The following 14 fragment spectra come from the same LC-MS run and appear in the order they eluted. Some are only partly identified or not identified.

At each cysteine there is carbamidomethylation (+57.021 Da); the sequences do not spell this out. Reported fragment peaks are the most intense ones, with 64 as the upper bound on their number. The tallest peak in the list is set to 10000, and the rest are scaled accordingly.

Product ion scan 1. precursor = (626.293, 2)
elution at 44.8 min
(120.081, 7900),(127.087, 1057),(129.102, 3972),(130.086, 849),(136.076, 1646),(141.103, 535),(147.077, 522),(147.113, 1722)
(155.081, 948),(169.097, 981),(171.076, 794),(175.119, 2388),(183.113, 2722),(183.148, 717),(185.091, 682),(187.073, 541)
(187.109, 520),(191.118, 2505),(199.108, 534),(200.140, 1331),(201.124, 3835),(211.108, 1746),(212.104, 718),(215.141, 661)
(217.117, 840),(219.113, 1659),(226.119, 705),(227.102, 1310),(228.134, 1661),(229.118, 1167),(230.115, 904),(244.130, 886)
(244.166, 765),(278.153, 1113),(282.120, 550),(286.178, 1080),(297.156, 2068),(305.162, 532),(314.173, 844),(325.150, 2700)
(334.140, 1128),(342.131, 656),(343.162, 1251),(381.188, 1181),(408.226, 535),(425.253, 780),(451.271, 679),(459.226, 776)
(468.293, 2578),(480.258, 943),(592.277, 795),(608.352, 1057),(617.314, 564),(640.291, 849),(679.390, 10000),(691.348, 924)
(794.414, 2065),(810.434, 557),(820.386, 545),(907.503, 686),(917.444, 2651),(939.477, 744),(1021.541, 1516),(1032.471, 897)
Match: FADPEVQADMK picked at isotope +1 (high)
Explained peaks:
  120.081 immonium F
  129.102 y1-H2O+
  917.444 y8+
  191.118 a2+
  147.113 y1+
  219.113 b2+
  334.140 b3+
  278.153 y2+
  691.348 y6+
  1032.471 y9+
  130.086 y1-NH3+
  640.291 PEVQAD internal
  592.277 y5+
  459.226 y8++
  342.131 DPE internal
  820.386 y7+

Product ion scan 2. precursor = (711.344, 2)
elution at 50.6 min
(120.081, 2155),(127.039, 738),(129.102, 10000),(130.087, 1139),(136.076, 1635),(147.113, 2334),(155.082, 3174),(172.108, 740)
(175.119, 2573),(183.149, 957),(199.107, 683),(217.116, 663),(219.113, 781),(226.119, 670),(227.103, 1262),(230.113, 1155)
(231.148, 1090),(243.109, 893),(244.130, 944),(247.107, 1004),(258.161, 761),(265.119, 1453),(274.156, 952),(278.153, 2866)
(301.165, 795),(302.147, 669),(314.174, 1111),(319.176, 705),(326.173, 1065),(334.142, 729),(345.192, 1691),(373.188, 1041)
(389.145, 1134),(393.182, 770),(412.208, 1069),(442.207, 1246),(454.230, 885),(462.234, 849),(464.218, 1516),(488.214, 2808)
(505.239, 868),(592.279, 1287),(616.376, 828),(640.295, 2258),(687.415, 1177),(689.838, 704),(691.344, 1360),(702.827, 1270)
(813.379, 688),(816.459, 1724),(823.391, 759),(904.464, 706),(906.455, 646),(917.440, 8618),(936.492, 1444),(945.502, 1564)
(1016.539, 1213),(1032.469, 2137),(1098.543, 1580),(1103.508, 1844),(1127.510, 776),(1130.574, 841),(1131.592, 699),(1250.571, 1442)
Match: [+43.0058]-KFADPEVQADMK (fairly high)
Explained peaks:
  129.102 y1-H2O+
  917.440 y8+
  278.153 y2+
  488.214 b4-NH3+
  147.113 y1+
  640.295 PEVQAD internal
  120.081 immonium F
  1032.469 y9+
  1103.508 y10+
  464.218 y4+
  1250.571 y11+
  691.344 y6+
  592.279 y5+
  702.827 precursor-NH3++
  130.087 y1-NH3+
  326.173 PEV internal
  373.188 b3-NH3+
  454.230 PEVQ internal
  505.239 b4+
  301.165 b2-H2O+
  1127.510 b10-NH3+
  393.182 y3+
  172.108 b1+
  334.142 FAD internal
  319.176 b2+
  813.379 b7-NH3+
  302.147 b2-NH3+

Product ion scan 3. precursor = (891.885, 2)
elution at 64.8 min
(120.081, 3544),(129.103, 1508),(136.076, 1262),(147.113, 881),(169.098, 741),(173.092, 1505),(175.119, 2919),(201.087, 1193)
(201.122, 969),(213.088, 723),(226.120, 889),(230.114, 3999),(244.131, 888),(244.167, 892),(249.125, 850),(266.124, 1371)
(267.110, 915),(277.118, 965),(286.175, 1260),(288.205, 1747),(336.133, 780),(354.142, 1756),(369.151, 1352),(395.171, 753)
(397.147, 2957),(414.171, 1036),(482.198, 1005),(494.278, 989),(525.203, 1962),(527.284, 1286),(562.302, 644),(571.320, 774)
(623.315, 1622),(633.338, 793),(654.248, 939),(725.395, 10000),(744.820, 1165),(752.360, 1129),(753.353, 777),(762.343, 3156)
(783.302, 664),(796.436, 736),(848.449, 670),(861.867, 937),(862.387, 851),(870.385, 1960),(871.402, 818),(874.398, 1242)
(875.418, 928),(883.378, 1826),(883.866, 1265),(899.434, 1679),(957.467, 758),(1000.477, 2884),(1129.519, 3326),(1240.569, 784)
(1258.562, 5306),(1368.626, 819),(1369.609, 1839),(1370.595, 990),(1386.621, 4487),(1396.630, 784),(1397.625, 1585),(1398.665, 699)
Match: [+43.0058]-SEHQEETFEEFTAR (fairly high)
Explained peaks:
  1258.562 y10+
  1386.621 y11+
  120.081 immonium F
  1129.519 y9+
  762.343 y12++
  397.147 b3+
  175.119 y1+
  1000.477 y8+
  525.203 b4+
  1369.609 y11-NH3+
  883.378 precursor-NH3++
  899.434 y7+
  623.315 y5+
  173.092 TA internal
  266.124 HQ internal
  369.151 a3+
  752.360 y6+
  494.278 y4+
  277.118 FE internal
  654.248 b5+
  267.110 EH internal
  249.125 TF internal
  1368.626 y11-H2O+
  395.171 EHQ internal
  783.302 b6+

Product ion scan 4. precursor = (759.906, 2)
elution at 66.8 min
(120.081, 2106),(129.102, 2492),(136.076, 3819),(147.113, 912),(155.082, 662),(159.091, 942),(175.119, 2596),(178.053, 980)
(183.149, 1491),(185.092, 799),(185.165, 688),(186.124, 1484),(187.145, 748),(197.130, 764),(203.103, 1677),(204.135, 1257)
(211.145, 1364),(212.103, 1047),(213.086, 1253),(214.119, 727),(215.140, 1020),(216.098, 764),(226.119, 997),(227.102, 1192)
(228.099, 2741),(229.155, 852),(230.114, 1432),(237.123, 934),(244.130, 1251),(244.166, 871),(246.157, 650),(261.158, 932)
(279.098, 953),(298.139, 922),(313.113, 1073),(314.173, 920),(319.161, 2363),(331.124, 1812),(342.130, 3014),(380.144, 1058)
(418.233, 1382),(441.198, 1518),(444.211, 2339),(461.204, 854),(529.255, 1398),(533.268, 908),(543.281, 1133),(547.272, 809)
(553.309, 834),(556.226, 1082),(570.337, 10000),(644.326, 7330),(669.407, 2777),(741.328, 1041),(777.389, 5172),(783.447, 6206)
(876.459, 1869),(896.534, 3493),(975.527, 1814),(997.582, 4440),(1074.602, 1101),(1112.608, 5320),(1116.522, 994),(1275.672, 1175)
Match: DSQLVVVPFNQGSK picked at isotope +1 (high)
Explained peaks:
  777.389 y7+
  129.102 y1-H2O+
  444.211 b4+
  120.081 immonium F
  876.459 y8+
  975.527 y9+
  331.124 b3+
  543.281 b5+
  1074.602 y10+
  313.113 b3-H2O+
  147.113 y1+
  533.268 y5+

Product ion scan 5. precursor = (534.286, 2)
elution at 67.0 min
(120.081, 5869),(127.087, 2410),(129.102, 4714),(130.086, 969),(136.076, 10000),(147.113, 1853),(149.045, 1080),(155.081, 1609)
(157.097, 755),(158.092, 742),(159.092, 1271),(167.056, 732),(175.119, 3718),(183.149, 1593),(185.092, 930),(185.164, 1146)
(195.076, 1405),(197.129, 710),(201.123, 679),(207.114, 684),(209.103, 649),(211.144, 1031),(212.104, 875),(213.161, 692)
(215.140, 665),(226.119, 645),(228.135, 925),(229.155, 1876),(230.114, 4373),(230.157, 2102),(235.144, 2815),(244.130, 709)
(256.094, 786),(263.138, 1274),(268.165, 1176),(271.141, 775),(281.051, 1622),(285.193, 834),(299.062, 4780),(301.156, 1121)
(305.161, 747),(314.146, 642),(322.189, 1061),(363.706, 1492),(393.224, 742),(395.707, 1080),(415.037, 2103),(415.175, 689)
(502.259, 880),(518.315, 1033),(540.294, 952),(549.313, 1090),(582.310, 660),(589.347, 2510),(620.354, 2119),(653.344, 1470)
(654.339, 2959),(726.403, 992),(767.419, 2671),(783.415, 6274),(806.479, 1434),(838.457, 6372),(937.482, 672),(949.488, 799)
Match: TQALNFAFR (high)
Explained peaks:
  838.457 y7+
  120.081 immonium F
  230.114 b2+
  175.119 y1+
  654.339 y5+
  767.419 y6+
  322.189 y2+
  540.294 y4+
  212.104 b2-H2O+
  949.488 y8-NH3+
  305.161 y2-NH3+
  158.092 y1-NH3+
  393.224 y3+

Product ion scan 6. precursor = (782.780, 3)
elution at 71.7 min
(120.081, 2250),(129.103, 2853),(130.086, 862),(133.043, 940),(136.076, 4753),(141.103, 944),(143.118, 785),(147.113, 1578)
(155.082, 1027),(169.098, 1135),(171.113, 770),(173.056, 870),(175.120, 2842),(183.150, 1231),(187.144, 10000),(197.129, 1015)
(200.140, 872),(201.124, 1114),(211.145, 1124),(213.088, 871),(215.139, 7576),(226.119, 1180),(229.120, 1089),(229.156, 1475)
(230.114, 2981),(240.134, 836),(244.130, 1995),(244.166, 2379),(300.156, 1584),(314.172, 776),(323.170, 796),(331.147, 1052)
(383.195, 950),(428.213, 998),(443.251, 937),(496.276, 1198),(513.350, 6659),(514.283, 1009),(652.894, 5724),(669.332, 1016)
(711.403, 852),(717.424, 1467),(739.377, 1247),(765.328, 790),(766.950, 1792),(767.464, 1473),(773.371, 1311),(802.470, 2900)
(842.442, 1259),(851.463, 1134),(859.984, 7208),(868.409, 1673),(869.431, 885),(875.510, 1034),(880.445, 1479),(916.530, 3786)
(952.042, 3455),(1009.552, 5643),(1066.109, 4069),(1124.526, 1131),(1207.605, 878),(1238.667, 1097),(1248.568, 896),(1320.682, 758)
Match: TLLDAIDAVEPPKRPTDKPLR picked at isotope +1 (high)
Explained peaks:
  187.144 a2+
  215.139 b2+
  859.984 y15++
  513.350 y4+
  652.894 y11++
  1009.552 y18++
  1066.109 y19++
  916.530 y16++
  952.042 y17++
  802.470 y14++
  175.120 y1+
  244.130 DK internal
  766.950 y13++
  300.156 LDA internal
  717.424 y12++
  183.150 PL-CO internal
  496.276 b5-H2O+
  851.463 y15-NH3++
  211.145 PL internal
  201.124 LD-CO internal
  229.120 LD internal
  197.129 b2-H2O+
  514.283 b5+
  443.251 b4+
  143.118 AV-CO internal
  171.113 AV internal

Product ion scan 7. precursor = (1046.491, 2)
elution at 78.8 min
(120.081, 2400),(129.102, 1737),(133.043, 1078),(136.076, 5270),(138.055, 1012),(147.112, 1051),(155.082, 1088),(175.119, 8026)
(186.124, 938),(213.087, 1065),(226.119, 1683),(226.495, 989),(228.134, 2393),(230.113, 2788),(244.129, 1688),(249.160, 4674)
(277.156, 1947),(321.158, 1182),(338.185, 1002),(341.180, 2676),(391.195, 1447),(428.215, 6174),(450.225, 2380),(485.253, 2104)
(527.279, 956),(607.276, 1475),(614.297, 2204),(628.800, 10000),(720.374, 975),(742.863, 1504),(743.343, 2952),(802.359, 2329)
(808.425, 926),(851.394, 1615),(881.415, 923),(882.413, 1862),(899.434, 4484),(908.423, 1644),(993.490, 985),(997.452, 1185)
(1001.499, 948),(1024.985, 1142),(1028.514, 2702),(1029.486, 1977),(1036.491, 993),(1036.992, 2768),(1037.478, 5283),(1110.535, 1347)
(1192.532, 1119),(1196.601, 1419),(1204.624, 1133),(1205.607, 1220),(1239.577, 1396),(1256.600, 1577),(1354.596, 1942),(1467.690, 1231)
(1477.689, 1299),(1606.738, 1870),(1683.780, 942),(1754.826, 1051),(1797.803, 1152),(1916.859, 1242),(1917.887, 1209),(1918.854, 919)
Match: YINSELDELDREEFYR picked at isotope +1 (high)
Explained peaks:
  628.800 y9++
  175.119 y1+
  1037.478 precursor-NH3++
  136.076 immonium Y
  249.160 a2+
  899.434 y6+
  743.343 y5+
  1036.992 precursor-H2O++
  120.081 immonium F
  228.134 IN internal
  614.297 y4+
  485.253 y3+
  277.156 b2+
  1354.596 y10-NH3+
  1606.738 b13+
  882.413 y6-NH3+
  1256.600 y9+
  742.863 y11++
  607.276 b5+
  391.195 b3+
  1239.577 y9-NH3+
  1110.535 y8-NH3+
  1477.689 b12+
  1916.859 b15+
  1467.690 y11-NH3+
  997.452 y7-NH3+
  321.158 y2-NH3+
  1797.803 y14-NH3+
  1192.532 b10+
  338.185 y2+
  720.374 b6+
  1683.780 y13-NH3+
  881.415 y6-H2O+

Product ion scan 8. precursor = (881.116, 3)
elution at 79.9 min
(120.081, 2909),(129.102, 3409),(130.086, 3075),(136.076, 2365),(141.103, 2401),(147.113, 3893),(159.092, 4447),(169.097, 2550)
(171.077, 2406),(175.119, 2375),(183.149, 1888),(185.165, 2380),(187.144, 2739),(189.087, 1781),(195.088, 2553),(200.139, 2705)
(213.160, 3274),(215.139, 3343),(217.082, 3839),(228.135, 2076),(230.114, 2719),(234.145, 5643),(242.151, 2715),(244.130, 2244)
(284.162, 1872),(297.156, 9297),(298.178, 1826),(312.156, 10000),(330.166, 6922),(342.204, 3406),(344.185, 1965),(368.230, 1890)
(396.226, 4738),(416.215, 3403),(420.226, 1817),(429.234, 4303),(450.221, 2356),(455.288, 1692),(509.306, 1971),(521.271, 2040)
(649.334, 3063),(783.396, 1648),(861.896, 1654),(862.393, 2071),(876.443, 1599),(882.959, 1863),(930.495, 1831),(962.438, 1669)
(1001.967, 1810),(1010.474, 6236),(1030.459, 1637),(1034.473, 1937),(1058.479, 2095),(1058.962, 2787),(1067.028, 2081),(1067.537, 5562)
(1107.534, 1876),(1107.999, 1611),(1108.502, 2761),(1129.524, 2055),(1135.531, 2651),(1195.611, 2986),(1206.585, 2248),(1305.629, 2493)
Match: PAQVILPLSPNHGTFGNDGLYSESK (fairly high)
Explained peaks:
  297.156 b3+
  1010.474 y19++
  234.145 y2+
  396.226 b4+
  147.113 y1+
  129.102 y1-H2O+
  130.086 y1-NH3+
  120.081 immonium F
  169.097 b2+
  141.103 a2+
  136.076 immonium Y
  450.221 y4+
  1067.028 y20++
  862.393 y16++ M+1
  509.306 b5+
  368.230 a4+
  298.178 PLS internal
  1001.967 y19-NH3++
  861.896 y16++
  783.396 y7+

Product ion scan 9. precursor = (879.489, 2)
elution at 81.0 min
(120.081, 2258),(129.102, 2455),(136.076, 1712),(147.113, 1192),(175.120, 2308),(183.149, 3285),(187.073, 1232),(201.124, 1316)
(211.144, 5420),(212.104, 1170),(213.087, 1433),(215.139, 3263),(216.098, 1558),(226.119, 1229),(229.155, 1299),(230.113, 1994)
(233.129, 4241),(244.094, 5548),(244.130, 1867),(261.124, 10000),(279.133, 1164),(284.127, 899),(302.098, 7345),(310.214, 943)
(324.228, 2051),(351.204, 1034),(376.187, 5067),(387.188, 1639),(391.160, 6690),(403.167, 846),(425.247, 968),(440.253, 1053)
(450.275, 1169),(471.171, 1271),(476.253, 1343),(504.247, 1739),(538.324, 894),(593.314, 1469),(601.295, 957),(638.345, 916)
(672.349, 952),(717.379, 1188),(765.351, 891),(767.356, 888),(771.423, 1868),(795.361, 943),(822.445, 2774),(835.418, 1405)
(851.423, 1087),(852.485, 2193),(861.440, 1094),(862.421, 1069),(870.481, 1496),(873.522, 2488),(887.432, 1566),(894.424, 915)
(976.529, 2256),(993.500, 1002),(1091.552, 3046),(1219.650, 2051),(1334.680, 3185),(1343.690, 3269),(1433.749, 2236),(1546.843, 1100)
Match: LPIVDKDGNLVSMISR picked at isotope +1 (high)
Explained peaks:
  211.144 b2+
  183.149 a2+
  1334.680 y12+
  1091.552 y10+
  822.445 y15++
  175.120 y1+
  976.529 y9+
  1433.749 y13+
  324.228 b3+
  1219.650 y11+
  870.481 precursor-NH3++
  593.314 y5+
  717.379 y13++
  1546.843 y14+
  310.214 PIV internal
  538.324 b5+

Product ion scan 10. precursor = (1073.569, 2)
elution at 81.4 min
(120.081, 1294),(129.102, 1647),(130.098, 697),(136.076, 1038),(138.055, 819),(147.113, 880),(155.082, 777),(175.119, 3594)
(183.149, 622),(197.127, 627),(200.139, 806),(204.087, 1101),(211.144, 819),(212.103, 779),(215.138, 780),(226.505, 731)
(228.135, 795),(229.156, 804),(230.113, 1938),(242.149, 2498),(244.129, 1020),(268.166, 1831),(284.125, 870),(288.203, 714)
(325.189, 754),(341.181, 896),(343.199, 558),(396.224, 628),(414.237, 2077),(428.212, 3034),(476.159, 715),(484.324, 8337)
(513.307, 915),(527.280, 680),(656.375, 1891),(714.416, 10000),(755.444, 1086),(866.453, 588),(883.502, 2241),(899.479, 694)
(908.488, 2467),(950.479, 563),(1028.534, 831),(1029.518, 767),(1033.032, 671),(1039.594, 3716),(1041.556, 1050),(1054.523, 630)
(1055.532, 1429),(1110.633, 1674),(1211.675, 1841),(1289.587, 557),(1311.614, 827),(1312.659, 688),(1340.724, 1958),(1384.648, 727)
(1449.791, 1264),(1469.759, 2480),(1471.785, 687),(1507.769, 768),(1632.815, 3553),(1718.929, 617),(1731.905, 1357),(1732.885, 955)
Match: ATIQVYEETAGVQVGDPVLR picked at isotope +1 (high)
Explained peaks:
  484.324 y4+
  1039.594 y10+
  175.119 y1+
  1632.815 y15+
  242.149 IQ internal
  1469.759 y14+
  883.502 y8+
  414.237 b4+
  1340.724 y13+
  230.113 TAG internal
  656.375 y6+
  1211.675 y12+
  268.166 b3-H2O+
  1110.633 y11+
  1731.905 y16+
  755.444 y7+
  136.076 immonium Y
  513.307 b5+
  1028.534 y19-H2O++
  200.139 QV-CO internal
  228.135 QV internal
  215.138 TI internal
  212.103 TAG-H2O internal
  155.082 b2-H2O+
  325.189 TIQ-H2O internal
  288.203 y2+
  396.224 b4-H2O+
  197.127 PV internal
  866.453 y16++
  343.199 TIQ internal

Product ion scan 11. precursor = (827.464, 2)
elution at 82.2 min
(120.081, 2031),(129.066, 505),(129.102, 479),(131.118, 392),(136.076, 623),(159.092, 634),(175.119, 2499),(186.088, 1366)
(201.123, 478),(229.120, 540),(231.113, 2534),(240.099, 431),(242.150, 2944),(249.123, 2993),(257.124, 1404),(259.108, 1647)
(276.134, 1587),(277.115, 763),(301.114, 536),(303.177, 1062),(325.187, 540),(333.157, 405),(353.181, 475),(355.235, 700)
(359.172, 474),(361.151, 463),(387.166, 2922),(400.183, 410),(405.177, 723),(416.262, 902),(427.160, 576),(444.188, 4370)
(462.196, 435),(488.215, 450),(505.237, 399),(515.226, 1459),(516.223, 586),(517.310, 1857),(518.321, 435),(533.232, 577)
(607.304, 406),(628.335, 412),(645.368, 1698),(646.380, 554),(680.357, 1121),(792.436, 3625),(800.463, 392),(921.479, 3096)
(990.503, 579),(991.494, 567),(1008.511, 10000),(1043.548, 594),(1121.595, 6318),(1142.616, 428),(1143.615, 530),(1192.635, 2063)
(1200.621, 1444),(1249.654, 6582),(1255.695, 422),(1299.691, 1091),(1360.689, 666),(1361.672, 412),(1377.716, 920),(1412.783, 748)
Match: IQIVGDDLTVTNPLR (fairly high)
Explained peaks:
  242.150 b2+
  175.119 y1+
  1200.621 y11+
  1299.691 y12+
  1412.783 y13+
  355.235 b3+
  800.463 y7+

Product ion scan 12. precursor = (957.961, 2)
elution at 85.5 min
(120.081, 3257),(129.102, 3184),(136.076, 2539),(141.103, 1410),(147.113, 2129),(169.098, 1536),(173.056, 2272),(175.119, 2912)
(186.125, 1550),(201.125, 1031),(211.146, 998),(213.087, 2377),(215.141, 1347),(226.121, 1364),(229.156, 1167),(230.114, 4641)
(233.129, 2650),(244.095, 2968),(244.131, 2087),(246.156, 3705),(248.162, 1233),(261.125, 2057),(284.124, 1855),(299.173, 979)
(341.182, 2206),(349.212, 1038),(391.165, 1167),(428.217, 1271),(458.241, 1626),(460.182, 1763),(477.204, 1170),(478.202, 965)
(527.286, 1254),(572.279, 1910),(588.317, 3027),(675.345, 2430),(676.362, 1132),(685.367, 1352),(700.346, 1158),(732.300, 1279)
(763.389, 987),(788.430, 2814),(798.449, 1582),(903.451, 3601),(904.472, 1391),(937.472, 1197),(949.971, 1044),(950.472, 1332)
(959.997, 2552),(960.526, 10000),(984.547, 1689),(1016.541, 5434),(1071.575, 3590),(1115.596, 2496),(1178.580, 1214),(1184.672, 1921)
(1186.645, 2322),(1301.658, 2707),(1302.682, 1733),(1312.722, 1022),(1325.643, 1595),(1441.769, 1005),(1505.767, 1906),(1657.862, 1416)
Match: [+43.0058]-EAFSLFDKDGDGQITTK (low)
Explained peaks:
  120.081 immonium F
  129.102 y1-H2O+
  244.095 b2+
  173.056 b1+
  147.113 y1+
  460.182 b4-H2O+
  248.162 y2+
  391.165 b3+
  349.212 y3+
  478.202 b4+

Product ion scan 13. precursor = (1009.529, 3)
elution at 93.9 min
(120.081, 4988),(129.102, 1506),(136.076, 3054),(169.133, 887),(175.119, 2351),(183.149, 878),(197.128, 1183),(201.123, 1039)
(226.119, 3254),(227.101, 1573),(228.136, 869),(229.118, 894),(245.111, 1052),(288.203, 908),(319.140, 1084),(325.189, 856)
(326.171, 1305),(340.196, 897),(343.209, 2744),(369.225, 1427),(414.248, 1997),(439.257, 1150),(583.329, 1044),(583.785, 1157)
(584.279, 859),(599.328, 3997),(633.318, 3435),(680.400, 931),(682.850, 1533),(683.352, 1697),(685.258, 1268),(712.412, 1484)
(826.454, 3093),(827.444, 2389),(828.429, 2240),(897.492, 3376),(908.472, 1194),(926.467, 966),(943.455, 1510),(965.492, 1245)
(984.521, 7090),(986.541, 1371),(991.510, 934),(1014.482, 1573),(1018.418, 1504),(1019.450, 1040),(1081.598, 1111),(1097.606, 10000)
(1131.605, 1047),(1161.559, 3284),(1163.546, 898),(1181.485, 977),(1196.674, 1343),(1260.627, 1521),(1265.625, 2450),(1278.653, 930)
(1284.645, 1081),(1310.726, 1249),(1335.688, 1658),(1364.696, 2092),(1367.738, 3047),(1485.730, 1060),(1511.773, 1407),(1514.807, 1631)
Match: VPEIKPEDVEEVFFGNVLSANIGQAPAR picked at isotope +1 (low); VPEIKPEDVEEVFFGNVLSANLGQAPAR picked at isotope +1 (low)
Explained peaks, assuming the first:
  1097.606 y11+
  984.521 y10+
  120.081 immonium F
  599.328 y6+
  633.318 b11++
  897.492 y9+
  826.454 y8+
  1367.738 y14+
  343.209 y3+
  1265.625 b11+
  175.119 y1+
  1364.696 b12+
  414.248 y4+
  683.352 b12++ M+1
  1514.807 y15+
  227.101 PE internal
  682.850 b12++
  712.412 y7+
  1511.773 b13+
  1196.674 y12+
  326.171 b3+
  1310.726 y13+
  908.472 b8+
  197.128 b2+
  439.257 b4+
  319.140 FGN internal
  201.123 LS internal
  229.118 VE internal
  169.133 a2+
  228.136 NI internal

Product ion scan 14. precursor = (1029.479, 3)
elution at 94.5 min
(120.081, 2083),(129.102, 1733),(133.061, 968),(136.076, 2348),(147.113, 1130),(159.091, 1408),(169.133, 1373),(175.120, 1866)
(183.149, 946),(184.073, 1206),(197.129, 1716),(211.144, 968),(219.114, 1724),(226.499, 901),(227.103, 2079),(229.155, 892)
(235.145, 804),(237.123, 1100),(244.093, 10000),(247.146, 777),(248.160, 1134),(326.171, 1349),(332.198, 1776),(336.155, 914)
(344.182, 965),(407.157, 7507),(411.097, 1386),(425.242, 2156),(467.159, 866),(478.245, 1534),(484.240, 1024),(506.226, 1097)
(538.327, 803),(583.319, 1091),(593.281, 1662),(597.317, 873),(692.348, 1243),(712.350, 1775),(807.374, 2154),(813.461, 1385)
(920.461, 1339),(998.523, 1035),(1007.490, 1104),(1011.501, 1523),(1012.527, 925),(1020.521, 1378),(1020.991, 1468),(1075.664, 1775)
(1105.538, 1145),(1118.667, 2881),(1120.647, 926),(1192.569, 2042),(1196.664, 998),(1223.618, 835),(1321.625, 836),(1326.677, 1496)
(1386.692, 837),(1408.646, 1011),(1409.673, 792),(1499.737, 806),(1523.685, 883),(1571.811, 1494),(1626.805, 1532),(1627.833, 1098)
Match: DQYVPEVSALDFAQNSESGQLDVDTETK picked at isotope +1 (fairly high)
Explained peaks:
  244.093 b2+
  407.157 b3+
  136.076 immonium Y
  425.242 VPEV internal
  807.374 y7+
  120.081 immonium F
  1192.569 y11+
  129.102 y1-H2O+
  593.281 y5+
  326.171 VPE internal
  920.461 y8+
  692.348 y6+
  1105.538 y10+
  248.160 y2+
  147.113 y1+
  506.226 b4+
  484.240 PEVSA internal
  1408.646 y13+
  1321.625 y12+

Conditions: The biological material was derived from Sporothrix sp. Digest: trypsin. Setup: Orbitrap Exploris 480, HCD.